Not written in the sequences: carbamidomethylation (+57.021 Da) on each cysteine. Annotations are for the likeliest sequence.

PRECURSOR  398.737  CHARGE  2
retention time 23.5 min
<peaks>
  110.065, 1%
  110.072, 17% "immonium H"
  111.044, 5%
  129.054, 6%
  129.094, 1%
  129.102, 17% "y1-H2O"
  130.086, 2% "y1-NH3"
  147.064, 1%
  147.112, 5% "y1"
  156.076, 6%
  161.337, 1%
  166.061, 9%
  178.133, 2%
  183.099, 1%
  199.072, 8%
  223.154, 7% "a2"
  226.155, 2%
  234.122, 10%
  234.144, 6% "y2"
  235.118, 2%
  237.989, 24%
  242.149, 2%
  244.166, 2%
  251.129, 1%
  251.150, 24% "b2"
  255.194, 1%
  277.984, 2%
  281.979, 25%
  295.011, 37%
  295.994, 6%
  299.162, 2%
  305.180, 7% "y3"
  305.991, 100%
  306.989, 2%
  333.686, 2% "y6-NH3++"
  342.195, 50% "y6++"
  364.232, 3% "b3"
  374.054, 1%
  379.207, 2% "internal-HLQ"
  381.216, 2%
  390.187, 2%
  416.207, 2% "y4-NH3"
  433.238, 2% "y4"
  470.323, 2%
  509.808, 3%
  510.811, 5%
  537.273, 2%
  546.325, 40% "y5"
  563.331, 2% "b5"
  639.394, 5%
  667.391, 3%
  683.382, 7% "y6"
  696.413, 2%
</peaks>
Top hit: LHLQASK
Estimated confidence: confident, 99%
Molecular formula: C35H61N11O10
Theoretical neutral mass: 795.4603 Da
Share of listed intensity explained: 40%
Source protein: Trafficking kinesin-binding protein 2 (TRAK2, O60296)
Protein positions: 310-316
Protein's organism: Homo sapiens

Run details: Biological source: Homo sapiens. Digestion: trypsin. The spectra were recorded with HCD fragmentation.